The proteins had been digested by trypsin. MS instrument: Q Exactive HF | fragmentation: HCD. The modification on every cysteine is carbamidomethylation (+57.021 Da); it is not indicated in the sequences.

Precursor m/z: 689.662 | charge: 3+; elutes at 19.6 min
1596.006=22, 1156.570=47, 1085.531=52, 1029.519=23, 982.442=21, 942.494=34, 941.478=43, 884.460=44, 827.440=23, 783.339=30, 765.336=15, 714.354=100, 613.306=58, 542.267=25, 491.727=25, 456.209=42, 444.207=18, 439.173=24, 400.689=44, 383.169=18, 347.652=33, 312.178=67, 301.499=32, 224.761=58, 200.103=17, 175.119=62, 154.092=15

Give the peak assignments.
y1 +R 175.119
y2 +H 312.178
y4 +TE 542.267
y5 +A 613.306
y6 +T 714.354
y7 +L 827.440
y8 +G 884.460
y9 +G 941.478
y11 +GS 1085.531
y12 +A 1156.570
b4 439.173
b8 783.339
b9(2+) +Q 456.209
b10 +A 982.442
b10(2+) 491.727
b7-H2O(2+) 347.652
b8-H2O 765.336
b8-H2O(2+) 383.169
internal AQ 200.103

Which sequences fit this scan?
1. PM(ox)GHTATAQAGSGGLTATEHR, near certain